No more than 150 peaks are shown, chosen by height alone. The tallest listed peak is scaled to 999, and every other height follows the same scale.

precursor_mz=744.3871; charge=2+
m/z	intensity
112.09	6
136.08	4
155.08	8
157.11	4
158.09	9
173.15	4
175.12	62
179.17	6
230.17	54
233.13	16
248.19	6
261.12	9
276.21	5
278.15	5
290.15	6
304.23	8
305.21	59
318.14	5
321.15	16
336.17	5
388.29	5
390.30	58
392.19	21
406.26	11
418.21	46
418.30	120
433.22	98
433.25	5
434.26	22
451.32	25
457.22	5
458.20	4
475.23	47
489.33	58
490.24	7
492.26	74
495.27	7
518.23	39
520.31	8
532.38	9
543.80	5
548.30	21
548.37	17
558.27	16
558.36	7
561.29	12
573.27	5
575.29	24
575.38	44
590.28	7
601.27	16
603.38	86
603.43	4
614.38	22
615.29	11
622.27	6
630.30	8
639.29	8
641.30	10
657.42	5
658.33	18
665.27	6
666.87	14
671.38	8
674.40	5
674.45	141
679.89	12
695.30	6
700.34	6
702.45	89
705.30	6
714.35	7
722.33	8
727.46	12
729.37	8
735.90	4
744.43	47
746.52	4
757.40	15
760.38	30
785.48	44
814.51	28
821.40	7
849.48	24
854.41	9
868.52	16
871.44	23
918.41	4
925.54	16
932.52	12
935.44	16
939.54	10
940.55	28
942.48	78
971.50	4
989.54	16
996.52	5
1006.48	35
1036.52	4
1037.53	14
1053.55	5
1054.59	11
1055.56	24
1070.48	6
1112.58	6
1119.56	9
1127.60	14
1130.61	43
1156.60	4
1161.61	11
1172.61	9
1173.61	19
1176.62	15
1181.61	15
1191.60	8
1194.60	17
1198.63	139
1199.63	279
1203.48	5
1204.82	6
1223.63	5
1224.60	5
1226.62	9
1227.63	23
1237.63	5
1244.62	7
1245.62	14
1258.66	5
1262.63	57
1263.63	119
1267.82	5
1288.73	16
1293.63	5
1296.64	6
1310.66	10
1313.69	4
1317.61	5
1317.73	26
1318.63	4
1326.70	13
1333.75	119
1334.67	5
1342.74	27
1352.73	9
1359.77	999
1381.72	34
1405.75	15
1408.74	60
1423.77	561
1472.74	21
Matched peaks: {"175.12": "y1 +R", "492.26": "y4 +GPY", "639.29": "y5 +M(ox)", "1070.48": "y9", "418.30": "b1 +(tmtpro)-L", "489.33": "b2 +A", "603.38": "b3 +N", "702.45": "b4 +V", "849.48": "b5 +M(ox)", "996.52": "b6 +M(ox)", "157.11": "y1-H2O", "158.09": "y1-NH3", "321.15": "y2-NH3", "418.21": "y3-NH3", "475.23": "y4-NH3", "575.29": "y5-CH4SO", "622.27": "y5-NH3", "722.33": "y6-CH4SO", "821.40": "y7-CH4SO", "935.44": "y8-CH4SO", "1006.48": "y9-CH4SO", "785.48": "b5-CH4SO", "932.52": "b6-CH4SO", "989.54": "b7-CH4SO", "1036.52": "b7-NH3", "390.30": "a1", "575.38": "a3", "674.45": "a4", "112.09": "immonium R-NH3", "136.08": "immonium Y", "305.21": "cleaved tag"}
Likeliest peptide: (tmtpro)-LANVM(ox)M(ox)GPYR
Certainty: 0.99
Chemical formula: C58[13C]7H107N15[15N]2O18S2; Mass error: -0.0 ppm; Explained intensity: 23%; Bonds covered: 7 of 9; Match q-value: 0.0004; Organism: Mus musculus; Observed mass: 1486.760 Da

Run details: Species of origin: Mus musculus. Experimental condition: strain: C57BL/6J; genotype: wild type; mixed in run: ages 6, 15, 24 and 30 months. Protease for the digest: trypsin. Analysis was carried out on Orbitrap Fusion Lumos.